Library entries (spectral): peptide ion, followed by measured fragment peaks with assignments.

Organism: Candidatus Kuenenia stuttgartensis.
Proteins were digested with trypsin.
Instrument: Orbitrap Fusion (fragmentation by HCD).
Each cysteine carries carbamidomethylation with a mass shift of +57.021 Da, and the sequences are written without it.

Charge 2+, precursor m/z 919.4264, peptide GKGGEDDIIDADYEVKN
[120.69, 81]
[120.70, 75]
[128.12, 80]
[128.12, 66]
[129.10, 999]
[130.09, 95]
[136.08, 119] (imm. Y)
[136.25, 82]
[136.30, 63]
[138.06, 99]
[145.19, 78]
[145.19, 64]
[145.24, 65]
[155.03, 66]
[155.08, 68]
[160.04, 66]
[165.96, 61]
[173.47, 81]
[178.05, 585]
[186.08, 103]
[186.12, 158] (b2+)
[204.09, 166]
[210.03, 229]
[228.17, 185] (internal-VK)
[244.13, 83] (y2-NH3+)
[260.04, 109]
[261.16, 508] (y2+)
[292.14, 298]
[351.05, 75]
[360.23, 225] (y3+)
[429.21, 71] (b5+)
[489.27, 83] (y4+)
[540.23, 143]
[544.24, 130] (b6+)
[546.28, 67]
[594.21, 75]
[630.33, 67]
[652.33, 140] (y5+)
[659.27, 148] (b7+)
[693.28, 69]
[706.40, 74]
[729.40, 68]
[754.34, 68] (b8-H2O+)
[767.36, 76] (y6+)
[772.35, 226] (b8+)
[838.40, 134] (y7+)
[869.46, 138]
[885.44, 250] (b9+)
[910.42, 66] (precursor-H2O++)
[910.92, 164] (precursor-NH3++)
[953.43, 205] (y8+)
[1000.46, 166] (b10+)
[1066.51, 155] (y9+)
[1071.50, 108] (b11+)
[1093.53, 77]
[1152.58, 254]
[1179.60, 100] (y10+)
[1186.53, 275] (b12+)
[1294.62, 68] (y11+)
[1349.59, 91] (b13+)
[1409.65, 62] (y12+)
[1478.63, 284] (b14+)
[1577.70, 294] (b15+)
[1652.73, 87] (y15+)
Confidence: 0.99

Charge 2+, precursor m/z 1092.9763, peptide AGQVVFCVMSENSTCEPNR
[122.58, 104]
[122.62, 107]
[122.62, 106]
[130.16, 106]
[138.39, 102]
[138.42, 121]
[138.55, 100]
[147.49, 111]
[147.49, 121]
[147.54, 104]
[157.49, 108]
[168.54, 115]
[168.77, 104]
[173.47, 211]
[173.47, 160]
[178.05, 377]
[194.42, 108]
[194.70, 102]
[194.77, 100]
[209.65, 104]
[209.95, 104]
[210.03, 677]
[226.12, 107]
[226.76, 119]
[226.78, 106]
[227.09, 103]
[246.05, 101]
[246.12, 109]
[257.13, 784] (b3+)
[267.91, 112]
[292.81, 105]
[292.82, 128]
[311.17, 137]
[321.37, 104]
[328.20, 223] (a4+)
[356.19, 599] (b4+)
[386.22, 514] (y3+)
[392.57, 105]
[410.24, 263]
[414.24, 105]
[427.27, 175] (a5+)
[438.23, 178] (b5-NH3+)
[455.26, 346] (b5+)
[490.38, 114]
[503.26, 104]
[553.60, 106]
[602.33, 113] (b6+)
[675.29, 153] (y5+)
[762.36, 165] (b7+)
[776.34, 155] (y6+)
[839.41, 138]
[840.48, 126]
[861.43, 106] (b8+)
[863.37, 235] (y7+)
[977.41, 418] (y8+)
[1106.46, 293] (y9+)
[1171.60, 130]
[1193.49, 694] (y10+)
[1263.58, 154]
[1324.53, 999] (y11+)
[1423.60, 375] (y12+)
[1583.63, 559] (y13+)
[1730.70, 664] (y14+)
[1829.76, 193] (y15+)
Confidence: 0.99

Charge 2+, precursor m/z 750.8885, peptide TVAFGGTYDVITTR
[120.08, 99] (imm. F)
[120.28, 26]
[128.11, 21]
[129.10, 16]
[136.08, 16] (imm. Y)
[136.63, 13]
[144.52, 16]
[154.88, 13]
[173.13, 601] (a2+)
[175.12, 32] (y1+)
[191.12, 158] (internal-AF-CO)
[191.20, 12]
[197.13, 15] (internal-IT-H2O)
[201.12, 530] (b2+)
[205.10, 17] (internal-FG)
[215.14, 19] (internal-IT)
[219.11, 69] (internal-AF)
[227.14, 13]
[243.14, 28]
[254.15, 19] (b3-H2O+)
[262.12, 13] (internal-FGG)
[272.16, 364] (b3+)
[276.14, 22] (internal-AFG)
[276.17, 28] (y2+)
[333.16, 13] (internal-AFGG)
[339.20, 29]
[345.16, 20]
[359.17, 14]
[363.17, 14] (internal-FGGT)
[374.21, 14]
[377.22, 114] (y3+)
[391.24, 39] (a4+)
[416.20, 18]
[419.23, 18] (b4+)
[423.17, 13]
[438.27, 41]
[458.24, 18] (b5-H2O+)
[470.24, 15]
[490.30, 111] (y4+)
[504.26, 16] (y9-H2O++)
[532.78, 32] (y10-H2O++)
[569.31, 27]
[589.37, 208] (y5+)
[606.31, 33] (y11-H2O++)
[615.31, 23] (y11++)
[620.31, 19]
[629.85, 22]
[641.83, 22] (y12-H2O++)
[651.32, 28]
[704.40, 160] (y6+)
[811.47, 15]
[867.46, 240] (y7+)
[968.51, 138] (y8+)
[1007.52, 15] (y9-H2O+)
[1025.53, 306] (y9+)
[1038.53, 16]
[1064.54, 98] (y10-H2O+)
[1082.55, 999] (y10+)
[1111.62, 16]
[1211.61, 23] (y11-H2O+)
[1229.62, 489] (y11+)
[1258.69, 18]
[1282.65, 31] (y12-H2O+)
[1300.66, 562] (y12+)
Confidence: 0.99